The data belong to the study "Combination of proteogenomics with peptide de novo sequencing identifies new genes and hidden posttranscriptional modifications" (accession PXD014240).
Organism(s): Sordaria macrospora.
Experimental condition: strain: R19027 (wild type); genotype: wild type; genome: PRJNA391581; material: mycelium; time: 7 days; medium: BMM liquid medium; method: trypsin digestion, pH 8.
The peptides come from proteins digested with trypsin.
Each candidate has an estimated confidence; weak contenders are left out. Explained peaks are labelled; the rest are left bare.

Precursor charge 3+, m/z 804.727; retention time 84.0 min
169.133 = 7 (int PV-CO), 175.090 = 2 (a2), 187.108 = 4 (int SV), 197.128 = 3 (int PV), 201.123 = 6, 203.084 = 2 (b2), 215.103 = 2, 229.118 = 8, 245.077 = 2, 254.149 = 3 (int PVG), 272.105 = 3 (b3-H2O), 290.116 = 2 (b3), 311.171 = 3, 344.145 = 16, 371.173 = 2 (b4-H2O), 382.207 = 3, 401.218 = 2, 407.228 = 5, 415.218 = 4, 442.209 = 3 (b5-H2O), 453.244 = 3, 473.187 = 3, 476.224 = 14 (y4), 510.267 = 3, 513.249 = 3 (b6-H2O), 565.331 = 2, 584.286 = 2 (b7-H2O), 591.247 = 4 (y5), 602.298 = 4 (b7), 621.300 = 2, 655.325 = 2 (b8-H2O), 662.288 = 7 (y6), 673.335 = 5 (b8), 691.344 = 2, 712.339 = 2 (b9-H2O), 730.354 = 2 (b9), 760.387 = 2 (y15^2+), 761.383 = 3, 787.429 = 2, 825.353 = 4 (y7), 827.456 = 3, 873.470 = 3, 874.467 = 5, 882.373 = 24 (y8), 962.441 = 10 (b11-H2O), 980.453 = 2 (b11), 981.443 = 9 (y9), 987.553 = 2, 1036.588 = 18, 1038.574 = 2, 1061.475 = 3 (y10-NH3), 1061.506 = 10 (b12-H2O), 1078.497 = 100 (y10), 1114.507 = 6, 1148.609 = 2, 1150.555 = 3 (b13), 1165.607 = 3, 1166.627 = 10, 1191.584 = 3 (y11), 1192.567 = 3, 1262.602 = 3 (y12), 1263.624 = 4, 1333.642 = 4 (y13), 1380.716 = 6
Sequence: MASVAAAAGYSVAALPVGYADFN[Ammonia-loss]GR
Est. probability: 0.70
Other possibilities: other 0.30
Precursor neutral mass: 2411.159 Da